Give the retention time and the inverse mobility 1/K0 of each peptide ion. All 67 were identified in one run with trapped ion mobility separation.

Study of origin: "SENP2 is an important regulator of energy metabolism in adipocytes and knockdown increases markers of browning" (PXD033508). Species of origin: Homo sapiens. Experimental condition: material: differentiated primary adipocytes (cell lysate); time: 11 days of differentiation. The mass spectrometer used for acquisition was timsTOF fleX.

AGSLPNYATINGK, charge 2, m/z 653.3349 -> 1/K0 0.931, RT 22.5 min
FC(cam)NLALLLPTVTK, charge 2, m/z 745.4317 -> 1/K0 0.987, RT 67.7 min
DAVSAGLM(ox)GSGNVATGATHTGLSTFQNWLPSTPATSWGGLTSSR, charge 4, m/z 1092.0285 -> 1/K0 1.087, RT 74.3 min
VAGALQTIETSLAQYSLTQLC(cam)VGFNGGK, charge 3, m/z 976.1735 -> 1/K0 1.159, RT 80.2 min
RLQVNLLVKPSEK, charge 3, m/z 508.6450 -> 1/K0 0.803, RT 22.6 min
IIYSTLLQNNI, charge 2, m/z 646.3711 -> 1/K0 0.940, RT 58.4 min
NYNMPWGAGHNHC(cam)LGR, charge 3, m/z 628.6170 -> 1/K0 0.832, RT 22.4 min
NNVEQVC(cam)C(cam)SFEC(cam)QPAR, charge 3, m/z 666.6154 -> 1/K0 0.864, RT 23.9 min
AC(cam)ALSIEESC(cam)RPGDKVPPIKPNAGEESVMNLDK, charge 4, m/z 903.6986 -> 1/K0 0.939, RT 34.4 min
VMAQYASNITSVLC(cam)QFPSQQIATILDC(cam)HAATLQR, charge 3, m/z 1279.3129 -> 1/K0 1.153, RT 79.5 min
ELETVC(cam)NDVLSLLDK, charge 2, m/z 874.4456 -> 1/K0 1.069, RT 77.0 min
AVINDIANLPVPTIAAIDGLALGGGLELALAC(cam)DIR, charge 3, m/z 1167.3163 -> 1/K0 1.132, RT 81.4 min
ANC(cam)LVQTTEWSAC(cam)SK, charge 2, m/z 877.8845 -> 1/K0 1.055, RT 28.6 min
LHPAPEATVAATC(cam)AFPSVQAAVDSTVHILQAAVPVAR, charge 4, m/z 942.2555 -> 1/K0 1.138, RT 80.0 min
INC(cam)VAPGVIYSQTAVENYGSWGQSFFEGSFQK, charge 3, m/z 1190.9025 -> 1/K0 1.097, RT 79.0 min
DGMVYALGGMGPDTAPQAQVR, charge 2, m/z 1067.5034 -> 1/K0 1.170, RT 44.7 min
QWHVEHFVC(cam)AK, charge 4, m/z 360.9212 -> 1/K0 0.693, RT 19.0 min
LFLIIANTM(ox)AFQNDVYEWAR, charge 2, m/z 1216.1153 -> 1/K0 1.303, RT 79.9 min
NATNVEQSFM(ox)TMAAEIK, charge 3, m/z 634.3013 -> 1/K0 0.854, RT 58.0 min
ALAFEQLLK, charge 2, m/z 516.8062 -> 1/K0 0.823, RT 55.5 min
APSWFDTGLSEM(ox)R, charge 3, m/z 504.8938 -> 1/K0 0.772, RT 45.0 min
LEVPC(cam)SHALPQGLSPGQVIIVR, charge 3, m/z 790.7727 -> 1/K0 0.925, RT 48.5 min
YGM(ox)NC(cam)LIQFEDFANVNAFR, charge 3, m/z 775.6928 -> 1/K0 0.969, RT 74.6 min
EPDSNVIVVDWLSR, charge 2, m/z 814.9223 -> 1/K0 1.028, RT 66.2 min
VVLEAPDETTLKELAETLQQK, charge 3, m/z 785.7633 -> 1/K0 0.924, RT 70.5 min
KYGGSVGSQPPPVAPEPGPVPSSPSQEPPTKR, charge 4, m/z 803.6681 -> 1/K0 0.998, RT 17.1 min
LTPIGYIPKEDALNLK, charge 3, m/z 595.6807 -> 1/K0 0.853, RT 44.6 min
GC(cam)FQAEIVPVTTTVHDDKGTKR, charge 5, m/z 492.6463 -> 1/K0 0.748, RT 22.9 min
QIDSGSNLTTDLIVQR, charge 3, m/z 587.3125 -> 1/K0 0.845, RT 39.2 min
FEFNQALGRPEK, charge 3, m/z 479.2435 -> 1/K0 0.754, RT 27.0 min
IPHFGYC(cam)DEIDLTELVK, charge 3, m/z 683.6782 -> 1/K0 0.895, RT 61.8 min
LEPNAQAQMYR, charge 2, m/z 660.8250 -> 1/K0 0.903, RT 11.9 min
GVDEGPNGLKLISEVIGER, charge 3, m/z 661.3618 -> 1/K0 0.837, RT 68.5 min
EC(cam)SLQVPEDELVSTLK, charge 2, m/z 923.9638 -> 1/K0 1.111, RT 51.6 min
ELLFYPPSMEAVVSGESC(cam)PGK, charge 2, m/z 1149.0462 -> 1/K0 1.245, RT 67.8 min
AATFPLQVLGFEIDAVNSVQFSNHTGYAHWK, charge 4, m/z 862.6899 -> 1/K0 1.046, RT 79.6 min
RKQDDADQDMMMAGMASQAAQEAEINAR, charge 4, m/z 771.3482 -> 1/K0 0.973, RT 46.1 min
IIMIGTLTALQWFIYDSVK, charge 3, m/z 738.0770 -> 1/K0 0.938, RT 81.3 min
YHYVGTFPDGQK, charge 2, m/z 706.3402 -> 1/K0 0.944, RT 16.6 min
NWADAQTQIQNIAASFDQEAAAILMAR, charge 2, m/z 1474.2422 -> 1/K0 1.410, RT 81.0 min
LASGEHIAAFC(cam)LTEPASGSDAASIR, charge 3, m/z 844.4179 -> 1/K0 0.952, RT 39.9 min
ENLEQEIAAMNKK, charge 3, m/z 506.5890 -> 1/K0 0.778, RT 36.8 min
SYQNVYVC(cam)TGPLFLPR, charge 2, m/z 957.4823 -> 1/K0 1.110, RT 57.8 min
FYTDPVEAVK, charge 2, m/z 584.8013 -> 1/K0 0.855, RT 27.0 min
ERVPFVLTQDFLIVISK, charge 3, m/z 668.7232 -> 1/K0 0.846, RT 79.6 min
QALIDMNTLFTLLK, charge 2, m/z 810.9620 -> 1/K0 1.059, RT 80.4 min
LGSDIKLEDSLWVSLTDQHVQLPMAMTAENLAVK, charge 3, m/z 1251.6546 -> 1/K0 1.202, RT 78.9 min
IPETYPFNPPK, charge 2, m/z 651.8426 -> 1/K0 0.932, RT 32.4 min
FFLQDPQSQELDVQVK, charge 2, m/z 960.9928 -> 1/K0 1.122, RT 49.0 min
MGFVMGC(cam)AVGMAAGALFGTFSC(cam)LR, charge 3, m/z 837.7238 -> 1/K0 1.075, RT 81.0 min
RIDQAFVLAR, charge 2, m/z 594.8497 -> 1/K0 0.912, RT 27.6 min
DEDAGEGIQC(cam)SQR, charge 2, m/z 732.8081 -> 1/K0 0.931, RT 5.7 min
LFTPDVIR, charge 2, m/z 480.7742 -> 1/K0 0.797, RT 34.6 min
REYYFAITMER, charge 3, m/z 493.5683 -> 1/K0 0.769, RT 39.2 min
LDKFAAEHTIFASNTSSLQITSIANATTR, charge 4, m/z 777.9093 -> 1/K0 0.909, RT 50.6 min
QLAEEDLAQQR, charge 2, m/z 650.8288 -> 1/K0 0.915, RT 12.3 min
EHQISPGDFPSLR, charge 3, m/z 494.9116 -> 1/K0 0.768, RT 31.0 min
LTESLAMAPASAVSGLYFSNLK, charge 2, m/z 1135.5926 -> 1/K0 1.264, RT 71.2 min
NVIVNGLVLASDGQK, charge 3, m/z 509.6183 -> 1/K0 0.811, RT 44.5 min
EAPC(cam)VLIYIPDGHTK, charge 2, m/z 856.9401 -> 1/K0 1.077, RT 43.3 min
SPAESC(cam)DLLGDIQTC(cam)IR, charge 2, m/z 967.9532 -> 1/K0 1.119, RT 52.7 min
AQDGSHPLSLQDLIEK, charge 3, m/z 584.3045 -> 1/K0 0.770, RT 45.5 min
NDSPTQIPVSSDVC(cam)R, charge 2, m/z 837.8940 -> 1/K0 1.008, RT 19.2 min
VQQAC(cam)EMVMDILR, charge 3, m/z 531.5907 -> 1/K0 0.780, RT 63.7 min
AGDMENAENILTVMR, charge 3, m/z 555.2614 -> 1/K0 0.794, RT 53.3 min
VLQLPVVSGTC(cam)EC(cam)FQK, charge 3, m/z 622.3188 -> 1/K0 0.882, RT 47.0 min
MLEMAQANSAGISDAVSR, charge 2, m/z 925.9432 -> 1/K0 1.084, RT 32.8 min